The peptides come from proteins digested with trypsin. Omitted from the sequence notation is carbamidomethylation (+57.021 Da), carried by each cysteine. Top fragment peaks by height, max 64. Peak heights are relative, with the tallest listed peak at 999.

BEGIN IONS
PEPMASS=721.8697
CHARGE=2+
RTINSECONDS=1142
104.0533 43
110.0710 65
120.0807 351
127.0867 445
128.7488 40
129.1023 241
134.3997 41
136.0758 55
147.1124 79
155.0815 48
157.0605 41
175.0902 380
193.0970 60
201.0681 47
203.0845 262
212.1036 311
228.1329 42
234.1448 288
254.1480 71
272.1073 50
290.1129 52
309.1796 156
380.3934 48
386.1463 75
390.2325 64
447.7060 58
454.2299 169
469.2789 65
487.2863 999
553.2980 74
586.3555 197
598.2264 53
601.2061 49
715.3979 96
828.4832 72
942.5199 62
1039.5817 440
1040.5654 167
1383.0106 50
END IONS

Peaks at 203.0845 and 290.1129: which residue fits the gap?
Between the peaks lies a gap of 87.0284, matching serine (S), for which the residue mass is 87.0320.

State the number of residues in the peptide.
14 residues long.

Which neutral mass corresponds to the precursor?
1441.725 Da, i.e. (m/z − 1.00728) × 2.

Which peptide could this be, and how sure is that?
AMSNPNLEVPGVSK, probability 99%

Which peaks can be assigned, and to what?
  147.1124 y1
  234.1448 y2
  390.2325 y4
  487.2863 y5
  586.3555 y6
  715.3979 y7
  828.4832 y8
  942.5199 y9
  1039.5817 y10
  203.0845 b2
  290.1129 b3
  129.1023 y1-H2O
  469.2789 y5-H2O
  272.1073 b3-H2O
  386.1463 b4-H2O
  598.2264 b6-NH3
  175.0902 a2
  127.0867 internal PG-CO
  155.0815 internal PG
  212.1036 internal NP
  228.1329 internal NL
  254.1480 internal VPG
  454.2299 internal PNLE
  553.2980 internal PNLEV
  104.0533 imm. M